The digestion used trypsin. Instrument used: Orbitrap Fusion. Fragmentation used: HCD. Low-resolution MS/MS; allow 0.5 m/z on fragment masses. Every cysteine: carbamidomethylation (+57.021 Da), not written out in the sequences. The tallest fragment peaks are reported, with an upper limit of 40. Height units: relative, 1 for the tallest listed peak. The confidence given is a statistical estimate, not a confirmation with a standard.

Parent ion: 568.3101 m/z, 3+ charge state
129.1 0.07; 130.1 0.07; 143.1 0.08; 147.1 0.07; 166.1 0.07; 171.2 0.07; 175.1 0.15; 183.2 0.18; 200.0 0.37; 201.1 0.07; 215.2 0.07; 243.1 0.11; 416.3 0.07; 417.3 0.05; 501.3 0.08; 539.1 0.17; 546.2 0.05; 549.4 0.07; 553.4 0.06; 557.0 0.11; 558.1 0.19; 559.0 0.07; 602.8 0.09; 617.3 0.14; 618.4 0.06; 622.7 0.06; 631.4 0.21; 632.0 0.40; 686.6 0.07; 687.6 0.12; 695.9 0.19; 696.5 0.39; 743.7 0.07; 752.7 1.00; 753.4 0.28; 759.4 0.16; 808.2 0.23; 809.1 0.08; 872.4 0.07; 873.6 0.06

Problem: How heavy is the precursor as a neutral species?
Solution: In daltons, 1701.908, from (m/z − 1.00728) × 3.

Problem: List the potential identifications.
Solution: AQLEFNQIK[Methyl]AEIER [very likely]

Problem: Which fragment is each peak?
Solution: 752.7 is y12^2+; 200.0 is b2; 631.4 is y10^2+; 695.9 is y11^2+; 558.1 is y9^2+; 759.4 is y6; 175.1 is y1; 617.3 is y5; 501.3 is y8^2+; 872.4 is y7; 416.3 is b7^2+; 618.4 is y5 iso1; 546.2 is y4

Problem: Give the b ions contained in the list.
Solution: b2 and b7.

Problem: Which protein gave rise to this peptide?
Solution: Myosin-6 (MYH6, P13533), residues 1563 to 1576 (shared; other genes: 1).

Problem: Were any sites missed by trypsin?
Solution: It has none.